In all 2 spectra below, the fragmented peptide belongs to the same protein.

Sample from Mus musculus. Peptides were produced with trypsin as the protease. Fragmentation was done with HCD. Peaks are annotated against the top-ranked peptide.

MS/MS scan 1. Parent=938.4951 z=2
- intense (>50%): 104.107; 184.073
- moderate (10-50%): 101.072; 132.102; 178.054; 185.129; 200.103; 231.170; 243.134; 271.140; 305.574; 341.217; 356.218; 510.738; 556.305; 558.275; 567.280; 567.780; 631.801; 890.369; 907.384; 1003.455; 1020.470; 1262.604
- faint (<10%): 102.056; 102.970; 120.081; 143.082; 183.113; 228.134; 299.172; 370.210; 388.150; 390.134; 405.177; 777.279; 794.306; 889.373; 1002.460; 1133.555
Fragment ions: 132.102 [y1] | 231.170 [y2] | 405.177 [b3] | 794.306 [b6] | 907.384 [b7] | 1020.470 [b8] | 1133.555 [b9] | 1262.604 [b10] | 341.217 [y3-H2O] | 388.150 [b3-NH3] | 777.279 [b6-NH3] | 889.373 [b7-H2O] | 890.369 [b7-NH3] | 1002.460 [b8-H2O] | 101.072 [a1] | 271.140 [internal AAQ] | 299.172 [internal AQV] | 356.218 [internal ELI] | 370.210 [internal AAQV] | 390.134 [internal EME] | 102.056 [immonium E] | 120.081 [immonium F]
Best hit: QFEMEELILELAAQVL (confident, 99%)

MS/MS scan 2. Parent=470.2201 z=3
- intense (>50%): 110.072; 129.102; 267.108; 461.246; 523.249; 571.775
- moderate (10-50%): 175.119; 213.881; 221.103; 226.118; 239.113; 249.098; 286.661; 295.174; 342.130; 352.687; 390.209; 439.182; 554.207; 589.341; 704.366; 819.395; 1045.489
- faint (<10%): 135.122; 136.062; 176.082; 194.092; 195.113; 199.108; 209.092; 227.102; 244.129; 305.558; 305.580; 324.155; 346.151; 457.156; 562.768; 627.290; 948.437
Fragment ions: 175.119 [y1] | 390.209 [y3] | 461.246 [y4] | 589.341 [y5] | 295.174 [y5++] | 704.366 [y6] | 352.687 [y6++] | 819.395 [y7] | 948.437 [y8] | 1045.489 [y9] | 523.249 [y9++] | 571.775 [y10++] | 267.108 [b2] | 286.661 [y5-NH3++] | 562.768 [y10-H2O++] | 627.290 [y11-H2O++] | 249.098 [b2-H2O] | 346.151 [b3-H2O] | 239.113 [a2] | 195.113 [internal PP] | 199.108 [internal EP-CO] | 209.092 [internal EP-H2O] | 227.102 [internal EP] | 244.129 [internal DK] | 324.155 [internal EPP] | 342.130 [internal PED] | 439.182 [internal PPED] | 457.156 [internal PEDD] | 554.207 [internal PPEDD] | 110.072 [immonium H]
Best hit: HEPPEDDKASQR (confident, 99%)

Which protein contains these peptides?
Calsequestrin-1 (Casq1, O09165).

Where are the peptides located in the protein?
HEPPEDDKASQR (72-83), QFEMEELILELAAQVL (84-99).

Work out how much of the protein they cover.
Coverage: 28 of 405 residues, 7%.